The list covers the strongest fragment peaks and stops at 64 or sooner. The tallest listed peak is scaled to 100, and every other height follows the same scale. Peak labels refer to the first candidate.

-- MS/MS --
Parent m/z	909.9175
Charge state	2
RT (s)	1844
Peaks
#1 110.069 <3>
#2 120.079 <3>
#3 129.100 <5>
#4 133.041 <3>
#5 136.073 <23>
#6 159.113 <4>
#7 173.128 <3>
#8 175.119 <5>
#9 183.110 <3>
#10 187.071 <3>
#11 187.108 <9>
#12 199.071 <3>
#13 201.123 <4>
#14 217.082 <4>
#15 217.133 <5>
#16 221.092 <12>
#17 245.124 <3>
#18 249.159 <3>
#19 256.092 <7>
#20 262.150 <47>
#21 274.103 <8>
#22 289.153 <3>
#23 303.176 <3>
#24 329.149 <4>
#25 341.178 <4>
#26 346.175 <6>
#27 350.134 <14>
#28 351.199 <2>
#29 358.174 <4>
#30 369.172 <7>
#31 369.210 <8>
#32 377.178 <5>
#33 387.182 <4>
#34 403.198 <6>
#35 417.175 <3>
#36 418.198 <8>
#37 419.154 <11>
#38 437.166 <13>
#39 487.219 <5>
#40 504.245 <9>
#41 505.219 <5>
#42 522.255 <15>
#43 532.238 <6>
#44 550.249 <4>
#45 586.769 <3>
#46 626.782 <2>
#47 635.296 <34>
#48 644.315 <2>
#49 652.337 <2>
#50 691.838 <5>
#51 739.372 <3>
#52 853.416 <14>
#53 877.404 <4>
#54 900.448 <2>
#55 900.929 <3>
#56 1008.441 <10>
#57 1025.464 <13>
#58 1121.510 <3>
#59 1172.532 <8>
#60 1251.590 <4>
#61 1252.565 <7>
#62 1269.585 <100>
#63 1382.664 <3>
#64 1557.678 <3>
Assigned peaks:
175.119	y1 +R
262.150	y2 +S
377.178	y3 +D
652.337	y5 +FK
739.372	y6 +S
853.416	y7 +N
1025.464	y9 +GD
1172.532	y10 +F
586.769	y10++
1269.585	y11 +P
635.296	y11++
1382.664	y12 +L
691.838	y12++
221.092	b2 +YG
350.134	b3 +E
437.166	b4 +S
550.249	b5 +L
1557.678	b14
245.124	y2-NH3
1008.441	y9-NH3
1252.565	y11-NH3
626.782	y11-NH3++
419.154	b4-H2O
532.238	b5-H2O
522.255	a5
173.128	int SL-CO
187.071	int GE
199.071	int ES-H2O
201.123	int SL
217.082	int ES
256.092	int GES-H2O
274.103	int GES
417.175	int PFGD
120.079	imm. F
136.073	imm. Y
Possible identities:
1. YGESLPFGDNSFKDSR (high, 99%)
Chemical formula: C80H115N21O28; Share of listed intensity explained: 76%; Bond coverage: 12 of 15; Protein: Lysosomal Pro-X carboxypeptidase (PRCP, P42785); Position in protein: 125-140; Precursor neutral mass: 1817.820 Da; Order not shown by the fragments: Y1-G2, G8-D9, F12-K13

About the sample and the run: Sample species: Homo sapiens. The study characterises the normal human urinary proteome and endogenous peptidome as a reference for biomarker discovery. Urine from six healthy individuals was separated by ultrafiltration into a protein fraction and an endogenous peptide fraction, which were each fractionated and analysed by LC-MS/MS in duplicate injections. Experimental condition: material: urine; clinical group: healthy; extract: protein fraction (ultrafiltration retentate, digested); fraction: fraction 6; method: LC-MS/MS, Q Exactive. Fragmentation method: HCD.